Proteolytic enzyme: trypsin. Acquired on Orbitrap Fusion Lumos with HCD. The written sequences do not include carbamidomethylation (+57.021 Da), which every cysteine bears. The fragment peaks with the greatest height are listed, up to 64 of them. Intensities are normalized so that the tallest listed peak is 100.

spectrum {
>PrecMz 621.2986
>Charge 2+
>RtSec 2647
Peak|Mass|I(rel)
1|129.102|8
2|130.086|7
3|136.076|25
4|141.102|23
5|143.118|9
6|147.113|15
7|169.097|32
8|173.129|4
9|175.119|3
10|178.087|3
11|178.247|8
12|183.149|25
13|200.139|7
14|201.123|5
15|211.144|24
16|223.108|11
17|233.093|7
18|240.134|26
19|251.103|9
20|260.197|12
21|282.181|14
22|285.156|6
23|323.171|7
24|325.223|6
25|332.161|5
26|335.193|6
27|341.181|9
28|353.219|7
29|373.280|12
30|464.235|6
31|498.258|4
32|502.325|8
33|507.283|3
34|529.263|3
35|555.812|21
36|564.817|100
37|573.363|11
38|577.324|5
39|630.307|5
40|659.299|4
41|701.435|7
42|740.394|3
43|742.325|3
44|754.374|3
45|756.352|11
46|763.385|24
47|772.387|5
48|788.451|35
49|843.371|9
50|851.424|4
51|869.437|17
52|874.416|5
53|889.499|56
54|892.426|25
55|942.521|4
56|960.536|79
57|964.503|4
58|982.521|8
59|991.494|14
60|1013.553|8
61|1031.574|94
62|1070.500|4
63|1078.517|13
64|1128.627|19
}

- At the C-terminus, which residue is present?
  The residue is lysine (K).

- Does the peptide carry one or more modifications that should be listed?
  No, none.

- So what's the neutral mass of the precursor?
  It is 1240.583 Da, since (m/z − 1.00728) × 2 gives that value.

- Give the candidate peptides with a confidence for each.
  YSVEGEIESTK
How sure: high

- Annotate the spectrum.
  129.102 (y1-H2O+), 130.086 (y1-NH3+), 136.076 (Imm-Y), 147.113 (y1+), 223.108 (a2+), 233.093 (b2-H2O+), 251.103 (b2+), 332.161 (b3-H2O+), 335.193 (y3+), 464.235 (y4+), 577.324 (y5+), 763.385 (y7+), 874.416 (y8-H2O+), 892.426 (y8+), 991.494 (y9+), 1078.517 (y10+)

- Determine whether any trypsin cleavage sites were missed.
  No missed sites.

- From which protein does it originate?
  Corrinoid/iron-sulfur protein large subunit (acsC, Q07340), residues 348 to 358; number of other genes with the same peptide: 1.